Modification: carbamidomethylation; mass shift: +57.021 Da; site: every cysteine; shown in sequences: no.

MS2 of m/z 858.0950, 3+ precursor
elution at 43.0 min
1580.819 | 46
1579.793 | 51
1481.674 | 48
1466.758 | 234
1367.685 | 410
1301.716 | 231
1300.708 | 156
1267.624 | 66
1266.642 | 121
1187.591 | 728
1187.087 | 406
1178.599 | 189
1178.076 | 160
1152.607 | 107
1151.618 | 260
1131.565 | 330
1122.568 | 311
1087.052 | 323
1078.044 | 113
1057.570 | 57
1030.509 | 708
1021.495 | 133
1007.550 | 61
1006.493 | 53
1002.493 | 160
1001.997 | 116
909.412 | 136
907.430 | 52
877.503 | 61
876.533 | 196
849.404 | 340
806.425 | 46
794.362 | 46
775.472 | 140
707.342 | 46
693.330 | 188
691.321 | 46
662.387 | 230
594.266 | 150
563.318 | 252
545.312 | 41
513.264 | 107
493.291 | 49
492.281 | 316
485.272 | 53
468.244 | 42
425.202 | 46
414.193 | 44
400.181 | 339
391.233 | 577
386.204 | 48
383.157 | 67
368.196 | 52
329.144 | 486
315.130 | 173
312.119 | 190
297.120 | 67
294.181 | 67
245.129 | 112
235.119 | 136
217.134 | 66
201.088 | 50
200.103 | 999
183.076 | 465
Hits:
* AQEALGGGGDHLVTDGSMTLVATPFK (near certain, 99%)
Elemental formula: C111H178N30O38S | Calculated monoisotopic mass: 2571.2639 Da | Matched intensity: 73% | Bonds covered: 16 of 25 | Order not fixed by the main ion series: A1-Q2, G7-L12, G16-S17, M18-T19, F25-K26
Peak assignments: 294.181 (y2); 391.233 (y3); 492.281 (y4); 563.318 (y5); 662.387 (y6); 775.472 (y7); 1007.550 (y9); 1151.618 (y11); 1266.642 (y12); 1367.685 (y13); 1466.758 (y14); 1001.997 (y20^2+); 1030.509 (y21^2+); 1087.052 (y22^2+); 1122.568 (y23^2+); 1187.087 (y24^2+); 200.103 (b2); 329.144 (b3); 400.181 (b4); 513.264 (b5); 545.312 (y5-18); 1021.495 (y21-18^2+); 1078.044 (y22-18^2+); 1178.076 (y24-18^2+); 183.076 (b2-17); 312.119 (b3-17); 383.157 (b4-17); 1187.591 (b13-18); 485.272 (a5); 201.088 (internal EA); 217.134 (internal PF-28); 245.129 (internal PF); 1002.493 (y20^2+ M+1)

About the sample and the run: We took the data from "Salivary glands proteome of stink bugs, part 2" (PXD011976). Source species: Nezara viridula. Experimental condition: material: salivary glands; sex and stage: mature female; extract: soluble protein extract, trypsin digest. Digested with trypsin. Source instrument: Q Exactive Plus.